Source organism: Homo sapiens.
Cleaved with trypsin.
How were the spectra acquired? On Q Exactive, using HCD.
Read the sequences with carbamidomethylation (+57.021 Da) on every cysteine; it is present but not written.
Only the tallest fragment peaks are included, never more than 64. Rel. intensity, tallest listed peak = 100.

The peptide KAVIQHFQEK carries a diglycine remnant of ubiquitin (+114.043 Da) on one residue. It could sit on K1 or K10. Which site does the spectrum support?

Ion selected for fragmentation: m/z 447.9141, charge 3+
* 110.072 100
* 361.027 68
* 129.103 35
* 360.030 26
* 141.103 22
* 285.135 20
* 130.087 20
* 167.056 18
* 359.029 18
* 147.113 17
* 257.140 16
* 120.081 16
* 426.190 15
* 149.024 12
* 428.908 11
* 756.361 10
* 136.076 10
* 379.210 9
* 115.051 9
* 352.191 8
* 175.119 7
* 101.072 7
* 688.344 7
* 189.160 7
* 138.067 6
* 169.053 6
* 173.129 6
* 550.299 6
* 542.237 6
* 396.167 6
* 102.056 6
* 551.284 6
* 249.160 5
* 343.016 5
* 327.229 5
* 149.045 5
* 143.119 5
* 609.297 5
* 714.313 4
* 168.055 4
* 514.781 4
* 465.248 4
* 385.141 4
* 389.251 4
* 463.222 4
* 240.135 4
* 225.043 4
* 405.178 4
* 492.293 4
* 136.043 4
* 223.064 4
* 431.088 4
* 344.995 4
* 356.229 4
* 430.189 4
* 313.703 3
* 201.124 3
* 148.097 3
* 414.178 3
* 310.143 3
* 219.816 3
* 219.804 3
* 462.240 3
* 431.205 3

The modification must be on K1, not on K10, to fit y1 at 147.113, y9^2+ at 550.299 and y5 at 688.344. The modified residue is K1: K(gg)AVIQHFQEK.

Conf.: 0.99
Marked peaks: 110.07 -> H immonium; 129.10 -> y1-H2O; 130.09 -> y1-NH3; 147.11 -> y1; 120.08 -> F immonium; 379.21 -> internal-IQH; 101.07 -> Q immonium; 688.34 -> y5; 550.30 -> y9^2+; 542.24 -> internal-HFQE; 102.06 -> E immonium; 551.28 -> y4; 514.78 -> y8^2+; 465.25 -> y7^2+; 405.18 -> internal-FQE